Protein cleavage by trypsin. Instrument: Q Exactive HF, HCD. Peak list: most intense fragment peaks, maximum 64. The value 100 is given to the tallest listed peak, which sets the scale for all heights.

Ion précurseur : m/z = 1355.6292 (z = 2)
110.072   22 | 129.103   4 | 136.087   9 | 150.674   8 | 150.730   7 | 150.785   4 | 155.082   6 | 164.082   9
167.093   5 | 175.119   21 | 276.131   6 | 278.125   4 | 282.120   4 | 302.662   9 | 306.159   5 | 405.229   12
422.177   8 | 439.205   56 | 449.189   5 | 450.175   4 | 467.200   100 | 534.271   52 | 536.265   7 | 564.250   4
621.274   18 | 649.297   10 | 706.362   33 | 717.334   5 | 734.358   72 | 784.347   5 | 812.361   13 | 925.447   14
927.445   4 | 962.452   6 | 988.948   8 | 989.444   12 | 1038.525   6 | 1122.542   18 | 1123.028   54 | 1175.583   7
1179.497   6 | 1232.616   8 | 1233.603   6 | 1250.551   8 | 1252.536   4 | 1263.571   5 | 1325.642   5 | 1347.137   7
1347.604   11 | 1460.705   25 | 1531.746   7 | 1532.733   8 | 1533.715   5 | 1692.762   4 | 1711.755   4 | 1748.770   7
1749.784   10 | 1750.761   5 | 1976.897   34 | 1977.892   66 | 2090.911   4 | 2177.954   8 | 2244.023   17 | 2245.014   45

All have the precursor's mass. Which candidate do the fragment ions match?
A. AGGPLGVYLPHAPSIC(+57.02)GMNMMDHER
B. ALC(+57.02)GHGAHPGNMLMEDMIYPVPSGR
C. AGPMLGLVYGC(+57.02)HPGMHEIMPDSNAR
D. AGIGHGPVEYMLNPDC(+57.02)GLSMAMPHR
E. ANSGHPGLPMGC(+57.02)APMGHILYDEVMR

The answer is E. The matched b and y ions number 1 for A, 2 for B, 1 for C, 2 for D and 23 for E.

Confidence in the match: near certain
Fragment annotation:
| m/z | ion |
|---|---|
| 110.07 | immonium H |
| 155.08 | internal PG |
| 175.12 | y1 |
| 282.12 | internal SGH |
| 306.16 | y2 |
| 405.23 | y3 |
| 439.21 | a5 |
| 449.19 | b5-H2O |
| 450.18 | b5-NH3 |
| 467.20 | b5 |
| 534.27 | y4 |
| 536.27 | internal PMGHI |
| 564.25 | b6 |
| 621.27 | b7 |
| 649.30 | y5 |
| 706.36 | a8 |
| 717.33 | b8-NH3 |
| 734.36 | b8 |
| 812.36 | y6 |
| 925.45 | y7 |
| 962.45 | b10 |
| 988.95 | y17 2+ |
| 989.44 | y17 2+ 13C |
| 1038.53 | y8 |
| 1175.58 | y9 |
| 1179.50 | b12 |
| 1232.62 | y10 |
| 1250.55 | b13 |
| 1347.60 | b14 |
| 1460.71 | y12 |
| 1531.75 | y13 |
| 1976.90 | y17 |
| 1977.89 | y17 13C |
| 2244.02 | y20 |